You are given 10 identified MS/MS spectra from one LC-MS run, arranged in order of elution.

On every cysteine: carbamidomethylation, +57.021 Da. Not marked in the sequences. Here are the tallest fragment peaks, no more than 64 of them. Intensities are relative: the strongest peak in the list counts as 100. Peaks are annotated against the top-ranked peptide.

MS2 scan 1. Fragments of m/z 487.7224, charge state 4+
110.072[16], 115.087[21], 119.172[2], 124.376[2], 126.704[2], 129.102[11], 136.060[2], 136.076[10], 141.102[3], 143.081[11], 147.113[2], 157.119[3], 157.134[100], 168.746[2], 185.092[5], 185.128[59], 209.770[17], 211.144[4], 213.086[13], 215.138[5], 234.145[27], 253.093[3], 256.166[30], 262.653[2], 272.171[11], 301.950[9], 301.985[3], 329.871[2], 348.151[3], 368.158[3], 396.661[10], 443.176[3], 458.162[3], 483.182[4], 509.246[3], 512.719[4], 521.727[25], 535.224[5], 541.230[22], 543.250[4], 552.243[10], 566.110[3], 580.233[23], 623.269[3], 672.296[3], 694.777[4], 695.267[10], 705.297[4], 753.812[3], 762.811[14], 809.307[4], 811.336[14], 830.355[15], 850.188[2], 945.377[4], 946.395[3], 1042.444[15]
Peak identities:
147.113: y1 +K
234.145: y2 +S
543.250: y5 +GHD
672.296: y6 +E
830.355: y8 +GT
945.377: y9 +N(+0.98)
1042.444: y10 +P
521.727: y10(2+)
348.151: y10(3+)
705.297: y13(2+) +TEH
762.811: y14(2+) +D
811.336: y15(2+) +P
541.230: y15(3+)
185.128: b2 +AL
256.166: b3 +A
129.102: y1-H2O
512.719: y10-H2O(2+)
753.812: y14-H2O(2+)
157.134: a2
115.087: int(AA-CO)
143.081: int(AA)
185.092: int(PD-CO)
213.086: int(PD)
253.093: int(HD)
368.158: int(TEH)
443.176: int(PDTE)
483.182: int(DTEH)
580.233: int(PDTEH)
110.072: imm(H)
Matches:
1) ALAAPDTEHPN(+0.98)GTEGHDSK, confident, 98%

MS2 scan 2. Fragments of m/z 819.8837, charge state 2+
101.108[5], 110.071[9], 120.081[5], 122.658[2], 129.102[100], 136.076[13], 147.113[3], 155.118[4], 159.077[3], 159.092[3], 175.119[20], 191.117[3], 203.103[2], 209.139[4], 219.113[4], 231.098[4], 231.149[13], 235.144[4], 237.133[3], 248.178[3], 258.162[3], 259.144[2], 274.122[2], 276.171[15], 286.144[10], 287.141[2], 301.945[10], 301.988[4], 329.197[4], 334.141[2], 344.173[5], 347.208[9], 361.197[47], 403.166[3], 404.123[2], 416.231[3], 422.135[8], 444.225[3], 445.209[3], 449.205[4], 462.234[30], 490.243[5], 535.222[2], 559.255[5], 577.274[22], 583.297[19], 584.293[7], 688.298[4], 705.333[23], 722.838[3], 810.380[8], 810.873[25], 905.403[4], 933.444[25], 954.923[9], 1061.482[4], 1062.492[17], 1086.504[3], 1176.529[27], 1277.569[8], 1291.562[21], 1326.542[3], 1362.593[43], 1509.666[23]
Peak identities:
175.119: y1 +R
361.197: y2 +W
490.243: y3 +E
577.274: y4 +S
1062.492: y8
1176.529: y9 +N
1291.562: y10 +D
1362.593: y11 +A
1509.666: y12 +F
276.171: b2 +KF
347.208: b3 +A
462.234: b4 +D
933.444: b8
1061.482: b9 +Q
1277.569: b11 +SE
344.173: y2-NH3
258.162: b2-H2O
259.144: b2-NH3
329.197: b3-H2O
444.225: b4-H2O
445.209: b4-NH3
559.255: b5-NH3
688.298: b6-NH3
101.108: a1
248.178: a2
810.380: p-H2O(2+)
810.873: p-NH3(2+)
191.117: int(FA-CO)
219.113: int(FA)
334.141: int(FAD)
120.081: imm(F)
159.092: imm(W)
Matches:
1) KFADNEDLQSEWR isolated at M+1, confident, 99%

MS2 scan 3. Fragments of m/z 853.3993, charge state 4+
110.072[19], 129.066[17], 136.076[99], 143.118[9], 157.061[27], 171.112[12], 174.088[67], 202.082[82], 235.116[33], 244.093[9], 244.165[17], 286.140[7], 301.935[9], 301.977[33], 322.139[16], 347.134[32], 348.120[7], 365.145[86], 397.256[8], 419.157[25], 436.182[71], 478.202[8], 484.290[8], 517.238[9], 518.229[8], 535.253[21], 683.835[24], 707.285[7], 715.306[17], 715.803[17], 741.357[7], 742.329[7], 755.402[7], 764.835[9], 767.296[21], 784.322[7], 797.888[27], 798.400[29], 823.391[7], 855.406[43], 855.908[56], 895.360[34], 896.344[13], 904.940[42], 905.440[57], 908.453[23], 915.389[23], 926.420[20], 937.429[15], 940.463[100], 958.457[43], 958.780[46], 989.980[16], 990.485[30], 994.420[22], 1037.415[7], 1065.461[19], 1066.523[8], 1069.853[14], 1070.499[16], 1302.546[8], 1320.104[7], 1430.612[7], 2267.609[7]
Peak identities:
397.256: y3 +HLK
484.290: y4 +S
683.835: y11(2+)
741.357: y12(2+) +D
797.888: y13(2+) +I
855.406: y14(2+) +D
904.940: y15(2+) +V
940.463: y16(2+) +A
989.980: y17(2+) +V
1320.104: y23(2+)
958.457: y25(3+) +PH
202.082: b2 +NS
365.145: b3 +Y
436.182: b4 +A
535.253: b5 +V
715.306: b13(2+)
764.835: b14(2+) +V
347.134: b3-H2O
348.120: b3-NH3
419.157: b4-NH3
517.238: b5-H2O
518.229: b5-NH3
994.420: b9-H2O
174.088: a2
143.118: int(AV-CO)
171.112: int(AV)
235.116: int(PH)
244.093: int(NE)
286.140: int(AVD)
322.139: int(SYA)
478.202: int(PHNE)
110.072: imm(H)
136.076: imm(Y)
715.803: b13(2+) 13C
855.908: y14(2+) 13C
905.440: y15(2+) 13C
990.485: y17(2+) 13C
Matches:
1) NSYAVPHNESSDQVAVDIDYHHNM(+15.99)LASHLK isolated at M+3, probable, 90%

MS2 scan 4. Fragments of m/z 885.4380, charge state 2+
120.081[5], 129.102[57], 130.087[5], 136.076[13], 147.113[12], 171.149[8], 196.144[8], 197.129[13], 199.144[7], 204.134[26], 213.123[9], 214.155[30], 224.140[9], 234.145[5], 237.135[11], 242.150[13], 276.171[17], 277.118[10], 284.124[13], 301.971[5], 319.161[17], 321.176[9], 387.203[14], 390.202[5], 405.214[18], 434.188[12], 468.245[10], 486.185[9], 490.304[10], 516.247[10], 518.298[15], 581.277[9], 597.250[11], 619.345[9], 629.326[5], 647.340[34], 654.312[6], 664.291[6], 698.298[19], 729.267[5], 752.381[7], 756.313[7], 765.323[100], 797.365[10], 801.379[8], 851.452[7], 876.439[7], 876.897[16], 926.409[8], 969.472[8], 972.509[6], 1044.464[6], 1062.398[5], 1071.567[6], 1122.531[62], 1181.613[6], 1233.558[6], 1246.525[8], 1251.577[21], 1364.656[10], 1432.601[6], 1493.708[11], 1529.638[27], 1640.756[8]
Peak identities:
147.113: y1 +K
204.134: y2 +G
319.161: y3 +D
434.188: y4 +D
597.250: y5 +Y
698.298: y6 +T
797.365: y7 +V
926.409: y8 +E
1122.531: y10 +PV
1251.577: y11 +E
1364.656: y12 +I
1493.708: y13 +E
1640.756: y14 +F
276.171: b2 +KF
405.214: b3 +E
518.298: b4 +I
647.340: b5 +E
972.509: b8 +PVE
1071.567: b9 +V
129.102: y1-H2O
130.087: y1-NH3
1233.558: y11-H2O
387.203: b3-H2O
629.326: b5-H2O
490.304: a4
619.345: a5
197.129: int(PV)
277.118: int(FE)
390.202: int(FEI)
120.081: imm(F)
136.076: imm(Y)
Matches:
1) KFEIEPVEVTYDDGK isolated at M+1, confident, 99%

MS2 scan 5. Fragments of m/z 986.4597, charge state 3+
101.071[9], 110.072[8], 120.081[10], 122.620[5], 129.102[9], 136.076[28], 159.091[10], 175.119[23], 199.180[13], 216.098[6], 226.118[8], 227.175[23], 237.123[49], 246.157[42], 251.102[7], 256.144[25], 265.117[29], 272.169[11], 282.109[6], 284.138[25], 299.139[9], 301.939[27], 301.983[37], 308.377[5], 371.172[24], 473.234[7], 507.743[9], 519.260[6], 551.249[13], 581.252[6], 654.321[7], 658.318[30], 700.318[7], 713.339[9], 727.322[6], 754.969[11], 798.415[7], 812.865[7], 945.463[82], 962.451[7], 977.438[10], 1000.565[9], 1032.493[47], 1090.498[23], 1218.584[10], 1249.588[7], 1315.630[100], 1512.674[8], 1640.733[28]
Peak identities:
175.119: y1 +R
246.157: y2 +A
519.260: y5 +ASD
945.463: y9
473.234: y9(2+)
1032.493: y10 +S
1218.584: y11 +W
1315.630: y12 +P
658.318: y12(2+)
265.117: b2 +TY
551.249: b5 +SQA
1512.674: b14
1640.733: b15 +Q
962.451: b17(2+) +PW
216.098: y4-NH3(2+)
507.743: y10-H2O(2+)
713.339: y13-H2O(2+)
237.123: a2
226.118: int(QP)
251.102: int(YS)
256.144: int(PW-CO)
284.138: int(PW)
371.172: int(PWS)
101.071: imm(Q)
110.072: imm(H)
136.076: imm(Y)
159.091: imm(W)
Matches:
1) TYSQAPVDHMPDGIQPWSPTDLASDAR isolated at M+2, probable, 90%

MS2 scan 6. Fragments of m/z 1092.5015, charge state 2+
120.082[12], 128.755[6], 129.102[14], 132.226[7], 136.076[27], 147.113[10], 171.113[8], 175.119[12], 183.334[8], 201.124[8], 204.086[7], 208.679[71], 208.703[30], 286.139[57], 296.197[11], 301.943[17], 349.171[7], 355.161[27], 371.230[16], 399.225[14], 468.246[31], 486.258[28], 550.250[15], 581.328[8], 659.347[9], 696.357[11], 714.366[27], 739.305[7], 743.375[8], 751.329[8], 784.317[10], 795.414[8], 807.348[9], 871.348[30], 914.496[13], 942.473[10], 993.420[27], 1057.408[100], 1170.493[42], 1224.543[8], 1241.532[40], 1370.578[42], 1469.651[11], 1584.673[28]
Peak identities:
147.113: y1 +K
349.171: y3 +SD
550.250: y5 +SN
784.317: y7 +SM(+15.99)
871.348: y8 +S
1057.408: y10 +GE
1170.493: y11 +L
1241.532: y12 +A
1370.578: y13 +E
1469.651: y14 +V
1584.673: y15 +D
171.113: b2 +LG
286.139: b3 +D
399.225: b4 +L
486.258: b5 +S
714.366: b7 +ID
942.473: b9 +VE
129.102: y1-H2O
807.348: y8-CH4SO
993.420: y10-CH4SO
468.246: b5-H2O
581.328: b6-H2O
696.357: b7-H2O
371.230: a4
201.124: int(LS)
Matches:
1) LGDLSIDVEALGESSM(+15.99)SNSDK isolated at M+1, confident, 99%

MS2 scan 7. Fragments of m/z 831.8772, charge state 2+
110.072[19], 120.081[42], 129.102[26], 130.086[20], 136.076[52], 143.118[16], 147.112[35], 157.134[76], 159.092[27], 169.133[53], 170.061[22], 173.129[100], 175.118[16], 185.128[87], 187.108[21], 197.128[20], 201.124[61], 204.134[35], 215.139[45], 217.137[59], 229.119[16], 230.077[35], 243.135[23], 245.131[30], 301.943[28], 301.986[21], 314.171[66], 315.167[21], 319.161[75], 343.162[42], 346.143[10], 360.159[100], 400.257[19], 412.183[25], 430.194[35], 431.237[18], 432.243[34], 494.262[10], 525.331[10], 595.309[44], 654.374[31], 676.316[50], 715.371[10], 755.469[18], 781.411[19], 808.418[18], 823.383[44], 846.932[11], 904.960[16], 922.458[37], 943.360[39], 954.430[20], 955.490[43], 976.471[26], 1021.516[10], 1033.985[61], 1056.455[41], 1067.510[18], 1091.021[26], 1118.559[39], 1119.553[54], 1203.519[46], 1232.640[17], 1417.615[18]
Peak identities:
147.112: y1 +K
494.262: y4 +AEF
943.360: y7 +CCE
1056.455: y8 +L
1203.519: y9 +F
1417.615: y11 +DV
245.131: b2 +LM
360.159: b3 +D
129.102: y1-H2O
130.086: y1-NH3
217.137: a2
120.081: imm(F)
Matches:
1) LMDVFLCCEAEFK isolated at M+1, confident, 99%

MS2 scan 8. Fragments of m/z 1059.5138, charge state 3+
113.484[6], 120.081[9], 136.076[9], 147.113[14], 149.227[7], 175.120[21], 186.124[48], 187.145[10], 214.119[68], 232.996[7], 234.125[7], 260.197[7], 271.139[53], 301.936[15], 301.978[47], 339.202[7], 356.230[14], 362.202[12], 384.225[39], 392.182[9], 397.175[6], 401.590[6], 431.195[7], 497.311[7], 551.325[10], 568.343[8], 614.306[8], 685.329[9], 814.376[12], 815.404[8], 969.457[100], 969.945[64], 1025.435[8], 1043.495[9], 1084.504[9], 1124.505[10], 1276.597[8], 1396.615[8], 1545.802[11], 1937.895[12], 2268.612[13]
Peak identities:
147.113: y1 +K
362.202: y4 +GAS
685.329: y7 +AHD
814.376: y8 +E
1937.895: y18
969.457: y18(2+)
1124.505: y20(2+) +YF
214.119: b2 +NV
271.139: b3 +G
384.225: b4 +I
497.311: b5 +L
568.343: b6 +A
551.325: b6-NH3
186.124: a2
356.230: a4
392.182: int(DIY)
431.195: int(LAMD)
120.081: imm(F)
136.076: imm(Y)
Matches:
1) NVGILAMDIYFPPTCVQQEALEAHDGASK isolated at M+2, probable, 90%

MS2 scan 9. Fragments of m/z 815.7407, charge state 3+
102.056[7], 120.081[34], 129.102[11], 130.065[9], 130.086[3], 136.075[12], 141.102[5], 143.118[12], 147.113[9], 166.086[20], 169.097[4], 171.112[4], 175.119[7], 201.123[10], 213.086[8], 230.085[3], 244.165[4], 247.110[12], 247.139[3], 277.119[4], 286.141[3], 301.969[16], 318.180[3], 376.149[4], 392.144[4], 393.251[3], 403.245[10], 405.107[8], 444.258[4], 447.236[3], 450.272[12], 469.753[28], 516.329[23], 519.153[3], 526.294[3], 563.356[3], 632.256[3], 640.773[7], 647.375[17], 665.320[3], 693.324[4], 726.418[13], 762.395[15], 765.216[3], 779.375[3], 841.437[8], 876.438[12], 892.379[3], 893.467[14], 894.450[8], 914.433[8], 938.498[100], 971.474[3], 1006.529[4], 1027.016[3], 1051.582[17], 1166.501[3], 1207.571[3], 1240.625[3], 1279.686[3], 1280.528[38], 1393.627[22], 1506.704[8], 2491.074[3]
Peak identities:
147.113: y1 +K
393.251: y3 +FV
450.272: y4 +G
563.356: y5 +L
726.418: y6 +Y
841.437: y7 +D
938.498: y8 +P
469.753: y8(2+)
1051.582: y9 +I
526.294: y9(2+)
1279.686: y11 +DI
403.245: b3 +RVF
516.329: b4 +I
647.375: b5 +M
762.395: b6 +D
876.438: b7 +N
1280.528: b10 +CED
640.773: b10(2+)
1393.627: b11 +I
1506.704: b12 +I
129.102: y1-H2O
130.086: y1-NH3
120.081: b2-NH3(2+)
632.256: b10-NH3(2+)
143.118: int(LG-CO)
171.112: int(LG)
213.086: int(PD)
318.180: int(LGF)
376.149: int(PDY)
405.107: int(CED)
519.153: int(DNCE)
693.324: int(PDYLGF)
102.056: imm(E)
136.075: imm(Y)
Matches:
1) RVFIMDNCEDIIPDYLGFVK isolated at M+1, confident, 99%

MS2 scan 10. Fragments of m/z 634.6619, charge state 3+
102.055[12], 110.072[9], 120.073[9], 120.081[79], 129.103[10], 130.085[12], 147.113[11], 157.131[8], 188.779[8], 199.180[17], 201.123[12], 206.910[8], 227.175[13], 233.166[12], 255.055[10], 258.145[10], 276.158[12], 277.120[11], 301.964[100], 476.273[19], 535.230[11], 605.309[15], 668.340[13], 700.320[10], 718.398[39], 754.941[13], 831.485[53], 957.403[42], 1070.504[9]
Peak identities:
147.113: y1 +K
276.158: y2 +E
476.273: y4 +SL
605.309: y5 +E
718.398: y6 +I
831.485: y7 +L
277.120: b5(2+)
957.403: b8 +FEQ
1070.504: b9 +I
129.103: y1-H2O
130.085: y1-NH3
258.145: y2-H2O
535.230: b5-H2O
102.055: a1
199.180: int(IL-CO)
201.123: int(SL)
227.175: int(IL)
110.072: imm(H)
120.081: imm(F)
Matches:
1) ESHQAFEQILIESLEK isolated at M+1, confident, 99%

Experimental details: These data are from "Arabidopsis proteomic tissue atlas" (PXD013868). Species of origin: Arabidopsis thaliana. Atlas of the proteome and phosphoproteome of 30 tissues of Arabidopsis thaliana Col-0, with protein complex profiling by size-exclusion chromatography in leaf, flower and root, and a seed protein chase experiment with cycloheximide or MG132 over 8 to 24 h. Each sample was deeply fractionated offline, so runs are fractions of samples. The sample: strain: Columbia-0; genotype: wild type. Peptides were generated by digestion with trypsin. Peptides were fragmented with HCD and the spectra were recorded on Q Exactive HF.